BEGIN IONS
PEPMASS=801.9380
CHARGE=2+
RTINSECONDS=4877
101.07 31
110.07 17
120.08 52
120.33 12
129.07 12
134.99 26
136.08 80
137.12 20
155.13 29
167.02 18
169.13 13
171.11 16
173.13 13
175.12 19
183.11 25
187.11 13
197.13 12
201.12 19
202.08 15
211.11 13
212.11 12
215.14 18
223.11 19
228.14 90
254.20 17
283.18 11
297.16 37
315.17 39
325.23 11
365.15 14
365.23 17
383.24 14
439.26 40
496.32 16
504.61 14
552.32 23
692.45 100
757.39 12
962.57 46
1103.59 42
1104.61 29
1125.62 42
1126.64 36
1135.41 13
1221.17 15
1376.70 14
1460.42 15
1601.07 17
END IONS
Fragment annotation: 155.13 [y1], 254.20 [y2], 383.24 [y3], 496.32 [y4], 692.45 [y6], 962.57 [y9], 1125.62 [y10], 228.14 [b2], 315.17 [b3], 137.12 [y1-H2O], 365.23 [y3-H2O], 211.11 [b2-NH3], 297.16 [b3-H2O], 169.13 [int. VP-CO], 197.13 [int. VP], 202.08 [int. NS], 365.15 [int. NSY], 439.26 [int. PVIE], 136.08 [imm. Y]
Peptide call: LNSYYGNVPVIEVK(+8) (high)
Modifications: a heavy SILAC label on K14
Elemental formula: C68[13C]6H115N15[15N]2O22
Calculated mass: 1601.8545 Da
Backbone bonds with an ion: 9 of 13
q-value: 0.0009
From protein: Putative pre-mRNA-splicing factor ATP-dependent RNA helicase DHX32 (DHX32, Q7L7V1)
Residues: 225-238
Organism: Homo sapiens

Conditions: The biological material was derived from Homo sapiens. Experimental condition: strain: SNU-16; material: cells; health: stomach cancer; fraction: fraction 6. Digest: trypsin. Instrument used: Q Exactive. Fragmentation used: HCD.